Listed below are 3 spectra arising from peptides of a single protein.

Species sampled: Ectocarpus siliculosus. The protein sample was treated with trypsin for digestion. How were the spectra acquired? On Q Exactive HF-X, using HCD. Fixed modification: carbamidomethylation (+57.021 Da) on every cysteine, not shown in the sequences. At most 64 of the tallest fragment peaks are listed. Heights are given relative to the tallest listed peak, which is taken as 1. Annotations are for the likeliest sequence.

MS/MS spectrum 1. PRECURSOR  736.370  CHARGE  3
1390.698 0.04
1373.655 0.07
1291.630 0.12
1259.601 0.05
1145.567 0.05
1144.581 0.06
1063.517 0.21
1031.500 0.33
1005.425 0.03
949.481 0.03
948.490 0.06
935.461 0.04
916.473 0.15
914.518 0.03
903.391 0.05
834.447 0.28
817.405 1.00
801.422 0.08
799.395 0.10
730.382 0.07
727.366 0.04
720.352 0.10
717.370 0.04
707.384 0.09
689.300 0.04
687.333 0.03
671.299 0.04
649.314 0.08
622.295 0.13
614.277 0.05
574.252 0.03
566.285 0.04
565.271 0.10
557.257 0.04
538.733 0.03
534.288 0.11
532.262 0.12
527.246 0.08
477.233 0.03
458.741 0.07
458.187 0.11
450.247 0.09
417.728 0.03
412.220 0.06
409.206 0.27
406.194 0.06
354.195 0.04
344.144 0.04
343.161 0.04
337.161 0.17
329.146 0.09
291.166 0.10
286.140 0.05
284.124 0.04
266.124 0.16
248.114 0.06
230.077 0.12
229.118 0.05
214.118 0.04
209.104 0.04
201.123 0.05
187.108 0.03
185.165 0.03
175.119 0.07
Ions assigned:
ion	m/z
y3+	291.166
y4+	406.194
y5+	534.288
y6+	649.314
y7+	720.352
y8+	817.405
y8++	409.206
y9+	916.473
y9++	458.741
y10+	1031.500
y11+	1144.581
y12+	1259.601
y13+	1373.655
y13++	687.333
b3+	266.124
b4+	337.161
b5+	450.247
b6+	565.271
b7+	622.295
b9+	834.447
b9++	417.728
b10+	948.490
b11+	1063.517
b11++	532.262
b13+	1291.630
b14+	1390.698
y2-NH3+	187.108
y8-H2O+	799.395
b3-H2O+	248.114
b8-H2O+	717.370
internal IN[+0.9840]-CO	201.123
internal AH	209.104
internal VN	214.118
internal IN[+0.9840]	229.118
internal ND	230.077
internal PAD	284.124
internal IN[+0.9840]G	286.140
internal VND	329.146
internal NDI	343.161
internal DID	344.144
internal PADK	412.220
internal NDID	458.187
internal PADKD	527.246
internal PADKDS	614.277
Putative peptide: GAHAIN[+0.9840]GLVNDIDVPADKDSGK (almost certain, 99%)

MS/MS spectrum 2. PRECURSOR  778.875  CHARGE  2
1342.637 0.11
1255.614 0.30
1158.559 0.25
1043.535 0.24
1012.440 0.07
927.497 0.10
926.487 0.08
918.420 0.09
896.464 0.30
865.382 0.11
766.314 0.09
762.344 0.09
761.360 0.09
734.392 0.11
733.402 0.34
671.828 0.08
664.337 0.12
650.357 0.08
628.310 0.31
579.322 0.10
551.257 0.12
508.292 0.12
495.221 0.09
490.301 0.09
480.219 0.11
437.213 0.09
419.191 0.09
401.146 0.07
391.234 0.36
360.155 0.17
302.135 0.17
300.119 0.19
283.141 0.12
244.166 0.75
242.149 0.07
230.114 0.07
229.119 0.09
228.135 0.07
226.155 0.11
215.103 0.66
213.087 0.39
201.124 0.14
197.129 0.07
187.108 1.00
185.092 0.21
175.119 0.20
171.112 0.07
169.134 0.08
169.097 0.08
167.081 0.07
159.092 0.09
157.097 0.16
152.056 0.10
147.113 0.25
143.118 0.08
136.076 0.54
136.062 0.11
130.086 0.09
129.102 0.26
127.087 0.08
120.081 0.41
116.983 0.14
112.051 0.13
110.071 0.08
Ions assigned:
ion	m/z
y1+	147.113
y2+	244.166
y3+	391.234
y4+	490.301
y6+	733.402
y7+	896.464
y8+	1043.535
y9+	1158.559
y10+	1255.614
y10++	628.310
y11+	1342.637
y11++	671.828
b2+	215.103
b3+	302.135
y1-H2O+	129.102
y1-NH3+	130.086
y2-H2O+	226.155
a2+	187.108
internal SP-CO	157.097
internal SP-H2O	167.081
internal SP	185.092
internal PD	213.087
internal SPD	300.119
internal PDF	360.155
internal PDFYGW	766.314
imm F	120.081
imm Y	136.076
imm W	159.092
Putative peptide: DVSPDFYGWVFPK (almost certain, 99%)

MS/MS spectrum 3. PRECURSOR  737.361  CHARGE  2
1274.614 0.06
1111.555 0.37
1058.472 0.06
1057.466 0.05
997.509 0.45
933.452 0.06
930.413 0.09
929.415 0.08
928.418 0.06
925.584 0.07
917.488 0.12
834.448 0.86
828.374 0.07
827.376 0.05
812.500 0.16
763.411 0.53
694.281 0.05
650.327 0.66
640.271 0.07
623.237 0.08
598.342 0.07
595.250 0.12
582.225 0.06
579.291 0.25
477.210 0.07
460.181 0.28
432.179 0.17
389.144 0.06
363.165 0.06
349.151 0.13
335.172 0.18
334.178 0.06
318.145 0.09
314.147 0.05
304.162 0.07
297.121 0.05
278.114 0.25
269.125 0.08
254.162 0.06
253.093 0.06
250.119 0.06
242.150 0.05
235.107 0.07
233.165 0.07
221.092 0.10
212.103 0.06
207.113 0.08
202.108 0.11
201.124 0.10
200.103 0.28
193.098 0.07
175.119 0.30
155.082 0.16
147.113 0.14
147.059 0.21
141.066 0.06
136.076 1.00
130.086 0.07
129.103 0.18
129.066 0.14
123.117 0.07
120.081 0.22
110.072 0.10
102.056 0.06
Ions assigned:
ion	m/z
y1+	175.119
y2+	304.162
y4+	579.291
y5+	650.327
y6+	763.411
y7+	834.448
y8+	997.509
y9+	1111.555
y10+	1274.614
b2+	129.066
b3+	200.103
b4+	363.165
b5+	477.210
b6+	640.271
b5-NH3+	460.181
b7-NH3+	694.281
a4+	335.172
internal AY-CO	207.113
internal AY	235.107
internal YN-CO	250.119
internal YN	278.114
internal AYN	349.151
imm E	102.056
imm F	120.081
imm Y	136.076
Putative peptide: AGAYNYAIAFQER (almost certain, 99%)

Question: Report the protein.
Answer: Geranylgeranyl diphosphate reductase, chloroplastic (GGR, D7FRX5).

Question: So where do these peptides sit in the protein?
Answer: GAHAINGLVNDIDVPADKDSGK (160-181), AGAYNYAIAFQER (222-234), DVSPDFYGWVFPK (256-268).

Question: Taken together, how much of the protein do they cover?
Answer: Sequence coverage: 48/474 residues, 10%.